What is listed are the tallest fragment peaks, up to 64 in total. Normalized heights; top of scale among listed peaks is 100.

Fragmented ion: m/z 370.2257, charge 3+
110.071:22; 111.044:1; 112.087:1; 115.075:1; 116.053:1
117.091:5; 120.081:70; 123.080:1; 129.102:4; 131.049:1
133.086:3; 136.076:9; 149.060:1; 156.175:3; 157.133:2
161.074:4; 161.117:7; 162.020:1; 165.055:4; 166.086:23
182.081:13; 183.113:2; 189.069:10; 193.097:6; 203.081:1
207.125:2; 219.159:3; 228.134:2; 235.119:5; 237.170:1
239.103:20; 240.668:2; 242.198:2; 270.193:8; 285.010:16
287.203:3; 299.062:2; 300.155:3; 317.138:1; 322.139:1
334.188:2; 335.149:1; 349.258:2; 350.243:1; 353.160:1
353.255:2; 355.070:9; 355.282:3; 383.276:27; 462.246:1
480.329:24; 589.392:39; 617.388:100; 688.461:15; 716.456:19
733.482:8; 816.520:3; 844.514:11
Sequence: RLIPHVQVF
Est. probability: 99%
PTMs: none
Precursor mass error: -0.0 ppm
Matched intensity: 71%
Backbone bonds with an ion: 7 of 8
Protein match: Endoplasmic reticulum transmembrane helix translocase (ATP13A1, Q9HD20)
Organism: Homo sapiens
Measured neutral mass: 1107.655 Da
Peaks accounted for: y1 at 166.09, b2 at 270.19, b3 at 383.28, b4 at 480.33, b4 2+ at 240.67, b5 at 617.39, b6 at 716.46, b7 at 844.51, a2 at 242.20, a3 at 355.28, a5 at 589.39, a6 at 688.46, a7 at 816.52, internal PH-CO at 207.13, internal VQ at 228.13, internal PH at 235.12, internal PHV at 334.19, internal PHVQ at 462.25, immonium H at 110.07, immonium R-NH3 at 112.09, immonium F at 120.08

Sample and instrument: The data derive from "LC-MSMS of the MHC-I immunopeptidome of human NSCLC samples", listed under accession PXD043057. The sample was taken from Homo sapiens. Sample details: material: lung tumor tissue; clinical group: non-small cell lung carcinoma; extract: MHC class I immunoprecipitation (W6/32), eluted peptides. The peptides went into the measurement without being digested by a protease. Mass spectrometer: orbitrap.